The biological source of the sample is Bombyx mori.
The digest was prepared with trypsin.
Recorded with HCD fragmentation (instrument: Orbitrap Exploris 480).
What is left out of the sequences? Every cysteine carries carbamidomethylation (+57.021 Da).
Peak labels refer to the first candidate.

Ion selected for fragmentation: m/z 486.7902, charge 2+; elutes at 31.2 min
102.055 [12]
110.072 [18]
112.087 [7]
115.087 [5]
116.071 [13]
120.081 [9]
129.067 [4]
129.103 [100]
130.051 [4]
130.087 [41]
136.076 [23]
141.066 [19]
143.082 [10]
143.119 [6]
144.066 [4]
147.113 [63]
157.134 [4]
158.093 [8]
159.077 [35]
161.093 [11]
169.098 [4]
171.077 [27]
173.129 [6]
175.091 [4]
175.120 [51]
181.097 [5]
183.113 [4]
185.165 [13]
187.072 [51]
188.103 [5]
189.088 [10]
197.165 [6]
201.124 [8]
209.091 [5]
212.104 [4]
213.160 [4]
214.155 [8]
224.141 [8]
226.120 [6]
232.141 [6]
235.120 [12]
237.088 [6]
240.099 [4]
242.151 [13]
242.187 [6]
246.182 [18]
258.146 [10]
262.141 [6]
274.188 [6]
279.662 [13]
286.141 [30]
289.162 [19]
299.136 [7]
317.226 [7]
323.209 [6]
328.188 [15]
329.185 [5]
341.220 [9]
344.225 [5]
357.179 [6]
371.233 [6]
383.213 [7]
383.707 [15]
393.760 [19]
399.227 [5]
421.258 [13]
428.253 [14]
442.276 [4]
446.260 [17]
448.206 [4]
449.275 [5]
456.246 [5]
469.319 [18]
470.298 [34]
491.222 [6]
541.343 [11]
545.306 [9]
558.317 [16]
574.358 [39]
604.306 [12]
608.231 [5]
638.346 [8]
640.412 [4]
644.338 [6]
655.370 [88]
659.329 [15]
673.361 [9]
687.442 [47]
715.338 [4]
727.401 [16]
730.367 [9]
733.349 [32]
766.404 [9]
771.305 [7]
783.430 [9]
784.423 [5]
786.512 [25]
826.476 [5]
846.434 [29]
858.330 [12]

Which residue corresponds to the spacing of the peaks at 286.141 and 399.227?
gap=113.086; residue=leucine or isoleucine (L/I); residue mass=113.084

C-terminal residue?
Lysine, i.e. K.

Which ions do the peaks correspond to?
y1 +K 147.11, y2 +V 246.18, y4 +EA 446.26, y5 +K 574.36, y6 +I 687.44, y6++ 344.23, y7 +V 786.51, y7++ 393.76, b2 +GE 187.07, b3 +V 286.14, b4 +I 399.23, b7 +KEA 727.40, b8 +V 826.48, y1-H2O 129.10, y1-NH3 130.09, y4-H2O 428.25, y8-H2O++ 449.28, a2 159.08, a3 258.15, int KEA 329.19, int EVIK 470.30, E immonium 102.06

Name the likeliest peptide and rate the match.
  GEVIKEAVK: 99%
Likely co-fragmented peptide: KLELSDNR [z=2] - y1 175.12, b2 242.19, y2 289.16, b3 371.23, y4 491.22, y5 604.31, y6 733.35, y7 846.43